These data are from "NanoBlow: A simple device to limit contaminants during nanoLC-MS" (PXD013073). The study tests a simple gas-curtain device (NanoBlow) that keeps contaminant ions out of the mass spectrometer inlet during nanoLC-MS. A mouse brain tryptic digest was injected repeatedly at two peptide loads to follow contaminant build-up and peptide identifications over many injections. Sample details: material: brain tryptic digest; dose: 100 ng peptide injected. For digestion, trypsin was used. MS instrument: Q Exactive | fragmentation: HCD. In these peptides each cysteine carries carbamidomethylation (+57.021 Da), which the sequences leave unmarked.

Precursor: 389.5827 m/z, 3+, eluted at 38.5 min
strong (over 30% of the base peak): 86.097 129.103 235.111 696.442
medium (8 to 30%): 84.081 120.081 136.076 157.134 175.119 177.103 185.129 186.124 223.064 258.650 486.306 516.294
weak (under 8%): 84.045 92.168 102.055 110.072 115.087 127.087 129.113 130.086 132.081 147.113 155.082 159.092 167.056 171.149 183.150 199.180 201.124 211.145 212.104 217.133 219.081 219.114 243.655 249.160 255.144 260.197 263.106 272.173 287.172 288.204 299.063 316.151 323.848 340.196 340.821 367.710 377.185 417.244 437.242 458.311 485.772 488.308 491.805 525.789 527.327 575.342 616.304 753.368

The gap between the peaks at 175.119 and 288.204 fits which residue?
Gap: 113.085 | Match: leucine or isoleucine (L/I) | Residue mass: 113.084

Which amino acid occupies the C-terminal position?
Arginine, R.

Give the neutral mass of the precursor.
Subtract 1.00728 from the m/z and multiply the result by 3: 1165.726 Da.

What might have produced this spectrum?
IATGKPIPTIR [0.99]

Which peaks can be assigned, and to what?
84.081: imm. K-17
86.097: imm. L/I
129.113: imm. R
157.134: a2
175.119: y1
183.150: internal-PI-28
185.129: b2
186.124: y3-18^2
211.145: internal-PI
243.655: y4^2
287.172: internal-TGK
288.204: y2
486.306: y4
491.805: y9^2
527.327: y10^2
696.442: y6

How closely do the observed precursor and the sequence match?
Calculation gives m/z 389.5800, hence an error of +6.8 ppm.

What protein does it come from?
Contactin-1 (Cntn1, P12960), residues 353 to 363.